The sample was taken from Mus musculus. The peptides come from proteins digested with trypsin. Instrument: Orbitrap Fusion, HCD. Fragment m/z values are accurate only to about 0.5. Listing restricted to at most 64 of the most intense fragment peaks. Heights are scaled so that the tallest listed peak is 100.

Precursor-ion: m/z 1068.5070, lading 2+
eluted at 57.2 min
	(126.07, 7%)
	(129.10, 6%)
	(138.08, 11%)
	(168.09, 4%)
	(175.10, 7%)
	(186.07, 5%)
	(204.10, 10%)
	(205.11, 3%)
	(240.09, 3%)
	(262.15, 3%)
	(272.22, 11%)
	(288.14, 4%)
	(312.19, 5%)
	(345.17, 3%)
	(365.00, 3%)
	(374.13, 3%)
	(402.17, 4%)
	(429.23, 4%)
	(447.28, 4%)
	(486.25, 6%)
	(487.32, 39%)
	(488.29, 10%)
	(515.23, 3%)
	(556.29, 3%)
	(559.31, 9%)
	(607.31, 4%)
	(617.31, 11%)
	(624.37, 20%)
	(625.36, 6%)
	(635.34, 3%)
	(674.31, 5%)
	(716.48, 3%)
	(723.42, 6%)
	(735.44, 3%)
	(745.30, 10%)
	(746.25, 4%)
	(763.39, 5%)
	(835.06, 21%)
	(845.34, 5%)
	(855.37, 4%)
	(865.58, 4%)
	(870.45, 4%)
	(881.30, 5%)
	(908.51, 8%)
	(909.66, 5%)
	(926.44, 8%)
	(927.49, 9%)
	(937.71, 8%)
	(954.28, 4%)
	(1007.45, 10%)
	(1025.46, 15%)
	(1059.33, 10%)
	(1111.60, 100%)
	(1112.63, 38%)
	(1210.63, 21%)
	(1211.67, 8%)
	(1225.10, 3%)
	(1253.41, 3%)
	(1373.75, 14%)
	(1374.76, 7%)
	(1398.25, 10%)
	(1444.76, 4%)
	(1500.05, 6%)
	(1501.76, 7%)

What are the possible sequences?
GGFGGAGMGAYVPSGFVHPQSR, probability 99%

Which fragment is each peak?
1111.60 is y10, 487.32 is y4, 1112.63 is y10 iso1, 1210.63 is y11, 624.37 is y5, 1025.46 is b12, 1373.75 is y12, 617.31 is b8-H2O, 488.29 is y4 iso1, 1007.45 is b12-H2O, 745.30 is b10-H2O, 1059.33 is parent-H2O 2+, 927.49 is y8, 1211.67 is y11 iso1, 926.44 is b11, 908.51 is b11-H2O, 1374.76 is y12 iso1, 1501.76 is y14, 175.10 is y1, 723.42 is y6, 625.36 is y5 iso1, 486.25 is b7-H2O, 674.31 is b9-H2O, 763.39 is b10, 746.25 is b10-H2O iso1, 429.23 is b6-H2O, 870.45 is y7, 1444.76 is y13, 447.28 is b6, 735.44 is a10, 635.34 is b8

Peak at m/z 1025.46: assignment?
The signal at m/z 1025.46 corresponds to b12, namely the first 12 residues (GGFGGAGMGAYV), charge 1+.

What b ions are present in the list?
b6, b8, b10, b11 and b12.

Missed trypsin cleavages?
Zero missed sites.